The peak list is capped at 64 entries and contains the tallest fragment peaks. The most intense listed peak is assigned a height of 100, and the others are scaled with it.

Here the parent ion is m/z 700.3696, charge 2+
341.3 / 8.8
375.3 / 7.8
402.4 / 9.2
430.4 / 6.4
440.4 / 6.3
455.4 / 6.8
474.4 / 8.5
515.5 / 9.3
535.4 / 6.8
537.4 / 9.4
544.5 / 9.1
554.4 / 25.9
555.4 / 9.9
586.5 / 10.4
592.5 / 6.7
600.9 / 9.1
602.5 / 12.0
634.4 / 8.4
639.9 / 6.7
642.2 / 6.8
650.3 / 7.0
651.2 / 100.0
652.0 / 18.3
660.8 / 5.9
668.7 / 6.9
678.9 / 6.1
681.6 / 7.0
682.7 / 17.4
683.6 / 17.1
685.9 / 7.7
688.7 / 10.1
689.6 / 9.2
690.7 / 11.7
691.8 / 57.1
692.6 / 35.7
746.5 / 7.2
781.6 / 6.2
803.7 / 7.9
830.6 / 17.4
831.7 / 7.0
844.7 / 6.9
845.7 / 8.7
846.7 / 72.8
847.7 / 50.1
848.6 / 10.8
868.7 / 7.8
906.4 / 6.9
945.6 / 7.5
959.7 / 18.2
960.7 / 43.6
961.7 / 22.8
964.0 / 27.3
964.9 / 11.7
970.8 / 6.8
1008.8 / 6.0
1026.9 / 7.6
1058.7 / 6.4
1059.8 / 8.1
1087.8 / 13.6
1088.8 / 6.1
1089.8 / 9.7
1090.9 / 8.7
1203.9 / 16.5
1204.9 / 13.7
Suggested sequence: VPNENPYALQVR [0.99]
PTMs: none
Calculated mass: 1398.7256 Da
Precursor mass error: -0.7 ppm
Bonds covered: 8 of 11
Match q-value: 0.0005
Labelled peaks: 402.4 = y3 | 440.4 = b4 | 515.5 = y4 | 537.4 = b5-NH3 | 554.4 = b5 | 555.4 = b5 isotope | 586.5 = y5 | 602.5 = y10++ | 634.4 = b6-NH3 | 651.2 = y11++ | 691.8 = parent-H2O++ | 846.7 = y7 | 847.7 = y7 isotope | 960.7 = y8 | 961.7 = y8 isotope | 1089.8 = y9 | 1203.9 = y10 | 1204.9 = y10 isotope

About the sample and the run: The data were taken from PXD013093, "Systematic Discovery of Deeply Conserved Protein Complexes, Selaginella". Organism: Selaginella moellendorffii. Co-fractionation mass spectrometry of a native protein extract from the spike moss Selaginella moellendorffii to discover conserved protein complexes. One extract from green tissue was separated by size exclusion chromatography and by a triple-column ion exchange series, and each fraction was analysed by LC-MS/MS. Native extract in Tris/NaCl/NP40 buffer; SEC or triple-column ion exchange (PolyWax, PolyWax, PolyCAT) HPLC fractionation; SP3 or ultrafiltration buffer exchange, reduction/alkylation, trypsin digest, C18 desalting; 75 min data-dependent LC-MS/MS on Orbitrap Fusion/Lumos. The sample: run type: fraction series; material: green tissue; extract: native protein extract, size exclusion chromatography; fraction: SEC fraction 23. Proteins were subjected to digestion with trypsin. The instrument was Orbitrap Fusion Lumos. MS2 resolution: low (0.5 m/z tolerance).